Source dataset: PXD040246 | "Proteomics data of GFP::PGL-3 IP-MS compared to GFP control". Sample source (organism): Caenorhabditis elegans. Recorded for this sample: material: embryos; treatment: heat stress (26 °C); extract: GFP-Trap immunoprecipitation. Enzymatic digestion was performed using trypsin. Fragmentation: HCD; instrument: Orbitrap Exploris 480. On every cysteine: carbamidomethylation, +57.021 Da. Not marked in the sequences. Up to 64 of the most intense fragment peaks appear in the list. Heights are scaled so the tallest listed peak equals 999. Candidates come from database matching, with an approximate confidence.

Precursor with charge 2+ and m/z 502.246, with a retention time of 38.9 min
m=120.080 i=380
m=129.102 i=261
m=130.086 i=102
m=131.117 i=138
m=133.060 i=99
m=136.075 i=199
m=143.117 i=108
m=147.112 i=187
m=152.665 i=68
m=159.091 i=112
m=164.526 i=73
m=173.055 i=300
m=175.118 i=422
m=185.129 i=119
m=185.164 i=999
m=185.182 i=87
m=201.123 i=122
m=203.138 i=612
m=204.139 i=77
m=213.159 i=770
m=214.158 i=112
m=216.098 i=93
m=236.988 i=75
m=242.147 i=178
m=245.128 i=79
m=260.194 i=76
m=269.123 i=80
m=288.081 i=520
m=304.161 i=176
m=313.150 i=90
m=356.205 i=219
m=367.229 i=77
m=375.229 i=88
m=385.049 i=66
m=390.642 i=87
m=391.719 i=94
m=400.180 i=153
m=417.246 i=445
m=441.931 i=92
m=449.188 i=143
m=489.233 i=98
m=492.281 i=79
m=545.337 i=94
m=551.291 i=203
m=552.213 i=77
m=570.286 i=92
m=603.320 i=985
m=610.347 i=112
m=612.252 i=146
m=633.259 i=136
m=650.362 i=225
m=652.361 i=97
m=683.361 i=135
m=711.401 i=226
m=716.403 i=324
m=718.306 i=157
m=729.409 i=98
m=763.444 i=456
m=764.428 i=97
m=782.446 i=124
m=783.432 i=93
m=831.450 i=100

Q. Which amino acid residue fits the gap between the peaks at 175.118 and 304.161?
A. The residue matching the gap of 129.043 is glutamate (E), residue mass 129.043.

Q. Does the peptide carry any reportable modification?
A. No, none.

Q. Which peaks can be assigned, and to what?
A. y1 +R 175.118; y2 +E 304.161; y3 +I 417.246; y4 +W 603.320; y5 +L 716.403; b2 +DG 173.055; b3 +D 288.081; immonium W 159.091

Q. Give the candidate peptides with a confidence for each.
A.
1. DGDLWIER, near certain, 99%